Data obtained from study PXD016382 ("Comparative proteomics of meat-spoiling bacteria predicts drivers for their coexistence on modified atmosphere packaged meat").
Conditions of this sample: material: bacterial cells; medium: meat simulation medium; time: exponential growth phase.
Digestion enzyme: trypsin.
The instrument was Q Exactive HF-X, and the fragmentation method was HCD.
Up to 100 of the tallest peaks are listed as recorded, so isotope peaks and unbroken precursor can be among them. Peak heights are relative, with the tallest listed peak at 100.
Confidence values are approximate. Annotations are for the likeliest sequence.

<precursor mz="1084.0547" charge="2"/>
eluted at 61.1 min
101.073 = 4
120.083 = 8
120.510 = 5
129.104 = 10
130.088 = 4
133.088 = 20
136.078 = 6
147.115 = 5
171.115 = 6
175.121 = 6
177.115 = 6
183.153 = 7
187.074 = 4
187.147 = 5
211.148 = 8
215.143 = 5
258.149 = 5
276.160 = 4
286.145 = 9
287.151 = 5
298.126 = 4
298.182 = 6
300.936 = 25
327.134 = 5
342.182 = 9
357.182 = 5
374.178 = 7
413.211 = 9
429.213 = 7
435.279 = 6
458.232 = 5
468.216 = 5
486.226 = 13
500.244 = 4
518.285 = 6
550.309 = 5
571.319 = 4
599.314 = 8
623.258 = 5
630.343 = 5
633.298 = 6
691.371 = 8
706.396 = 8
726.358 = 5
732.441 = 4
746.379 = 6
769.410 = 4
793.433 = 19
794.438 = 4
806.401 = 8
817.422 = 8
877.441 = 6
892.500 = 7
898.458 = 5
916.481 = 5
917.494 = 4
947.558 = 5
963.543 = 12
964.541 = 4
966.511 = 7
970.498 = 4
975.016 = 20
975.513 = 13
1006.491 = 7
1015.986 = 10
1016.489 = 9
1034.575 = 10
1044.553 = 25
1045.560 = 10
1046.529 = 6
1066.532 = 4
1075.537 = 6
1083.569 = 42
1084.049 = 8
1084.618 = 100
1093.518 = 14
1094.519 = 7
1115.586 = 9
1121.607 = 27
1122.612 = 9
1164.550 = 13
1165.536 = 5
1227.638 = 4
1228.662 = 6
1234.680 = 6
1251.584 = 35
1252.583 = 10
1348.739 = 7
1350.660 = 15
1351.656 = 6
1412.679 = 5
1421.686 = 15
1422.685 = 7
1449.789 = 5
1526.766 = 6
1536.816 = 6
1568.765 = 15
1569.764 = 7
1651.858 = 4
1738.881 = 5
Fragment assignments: 175.12 y1, 435.28 y3, 550.31 y4, 706.40 y6, 793.43 y7, 892.50 y8, 963.54 y9, 1034.58 y10, 1121.61 y11, 1234.68 y12, 1348.74 y13, 1449.79 y14, 1536.82 y15, 1651.86 y16, 1738.88 y17, 975.02 y19++, 817.42 y16-H2O++, 966.51 y19-NH3++, 298.13 b3-H2O, 1075.54 parent-NH3++, 1084.05 parent++, 258.15 internal AVS, 298.18 internal SPL, 413.21 internal PLSD, 500.24 internal PLSDS, 120.08 Imm-F, 794.44 y7 isotope, 964.54 y9 isotope, 975.51 y19++ isotope, 1122.61 y11 isotope
Interpretation: MSPLSDSTNLSAAVSGVDLFR (very strong, 99%)
Modified residues: none
Formula: C92H151N25O33S
Share of listed intensity explained: 27%